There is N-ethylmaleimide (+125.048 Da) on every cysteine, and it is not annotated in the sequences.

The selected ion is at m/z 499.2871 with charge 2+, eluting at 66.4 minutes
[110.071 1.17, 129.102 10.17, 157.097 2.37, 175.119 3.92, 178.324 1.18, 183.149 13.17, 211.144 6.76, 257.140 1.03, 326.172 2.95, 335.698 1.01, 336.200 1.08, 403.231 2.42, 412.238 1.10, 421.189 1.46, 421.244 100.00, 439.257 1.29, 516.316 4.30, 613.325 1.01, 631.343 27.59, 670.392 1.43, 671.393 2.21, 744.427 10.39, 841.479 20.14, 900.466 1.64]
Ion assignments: y1 (175.119), y3 (403.231), y4 (516.316), y5 (631.343), y6 (744.427), y7 (841.479), y7^2+ (421.244), b2 (157.097), y7-H2O^2+ (412.238), a2 (129.102), internal-PI-CO (183.149), internal-PI (211.144), internal-PID (326.172), internal-PIDL (439.257)
Top candidate: GVPIDLLDR [0.99]
Formula: C44H76N12O14
Theoretical neutral mass: 996.5604 Da
Mass error: -0.7 ppm
Explained intensity: 94%
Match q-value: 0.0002
Neutral mass: 996.560 Da

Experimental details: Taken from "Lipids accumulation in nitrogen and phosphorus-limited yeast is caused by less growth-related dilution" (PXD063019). The study covers Yarrowia lipolytica and Rhodotorula toruloides. Conditions of this sample: strain: IFO0880; material: cells; method: label-free data-dependent acquisition, Orbitrap Fusion Lumos. Proteolysis was carried out with trypsin. MS/MS fragmentation: HCD.